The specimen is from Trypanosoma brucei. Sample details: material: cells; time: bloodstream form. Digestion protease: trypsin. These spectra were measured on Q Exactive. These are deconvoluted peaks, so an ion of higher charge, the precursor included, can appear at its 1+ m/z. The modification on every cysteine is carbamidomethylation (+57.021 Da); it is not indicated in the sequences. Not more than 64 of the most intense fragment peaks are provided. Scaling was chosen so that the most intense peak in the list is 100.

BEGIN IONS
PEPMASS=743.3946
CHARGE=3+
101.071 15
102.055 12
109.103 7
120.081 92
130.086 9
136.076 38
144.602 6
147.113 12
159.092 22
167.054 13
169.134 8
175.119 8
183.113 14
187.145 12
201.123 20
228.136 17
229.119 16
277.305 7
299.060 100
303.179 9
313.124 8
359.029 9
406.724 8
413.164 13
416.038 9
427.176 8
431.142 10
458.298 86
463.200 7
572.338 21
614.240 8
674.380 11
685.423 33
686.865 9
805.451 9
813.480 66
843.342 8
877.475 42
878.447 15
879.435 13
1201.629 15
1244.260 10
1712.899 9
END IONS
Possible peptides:
1. IDDEAETSILNTLQLNPTIK - 0.90
Calculated monoisotopic mass: 2227.1584 Da
Matched intensity: 36%
Backbone bonds with an ion: 6 of 19
Organism: Trypanosoma brucei
Order taken from the database: I1-D2, D3-L13, P17-I19
Fragment annotation: 101.07 [Q immonium]; 102.06 [E immonium]; 130.09 [y1-17]; 147.11 [y1]; 201.12 [a2]; 229.12 [b2]; 431.14 [int DDEA]; 458.30 [y4]; 572.34 [y5]; 685.42 [y6]; 813.48 [y7]; 843.34 [b8-18]